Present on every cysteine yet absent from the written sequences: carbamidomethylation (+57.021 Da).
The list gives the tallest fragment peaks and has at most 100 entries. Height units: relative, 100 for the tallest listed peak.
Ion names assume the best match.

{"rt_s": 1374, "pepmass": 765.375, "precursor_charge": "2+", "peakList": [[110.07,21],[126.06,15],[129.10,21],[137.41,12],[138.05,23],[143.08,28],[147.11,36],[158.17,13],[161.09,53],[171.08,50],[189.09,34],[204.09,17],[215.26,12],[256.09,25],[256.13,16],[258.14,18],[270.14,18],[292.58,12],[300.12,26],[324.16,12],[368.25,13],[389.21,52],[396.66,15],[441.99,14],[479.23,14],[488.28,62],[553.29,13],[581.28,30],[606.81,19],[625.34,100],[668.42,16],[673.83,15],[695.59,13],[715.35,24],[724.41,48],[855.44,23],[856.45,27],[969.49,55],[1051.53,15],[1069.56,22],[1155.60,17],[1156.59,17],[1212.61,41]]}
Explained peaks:
y1+: 147.11
y3+: 389.21
y4+: 488.28
y5+: 625.34
y6+: 724.41
y7+: 855.44
y8+: 969.49
y10+: 1155.60
y11+: 1212.61
y11++: 606.81
b2+: 189.09
y1-H2O+: 129.10
y2-NH3+: 258.14
y9-NH3+: 1051.53
b2-H2O+: 171.08
b3-H2O+: 300.12
a2+: 161.09
int HVNQ: 479.23
H immonium: 110.07
Top candidate: TSEGSVNMVHVNQK, confident, 99%
Modified residues: none; Monoisotopic mass: 1528.7304 Da; Explained intensity: 62%; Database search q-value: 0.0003

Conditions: organism=Sparus aurata. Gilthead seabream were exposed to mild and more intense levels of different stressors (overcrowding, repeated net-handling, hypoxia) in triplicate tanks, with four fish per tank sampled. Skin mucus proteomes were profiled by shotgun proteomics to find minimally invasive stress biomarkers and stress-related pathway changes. The sample: material: skin mucus; treatment: hypoxia. Proteins were digested with trypsin. The mass spectrometer was Q Exactive.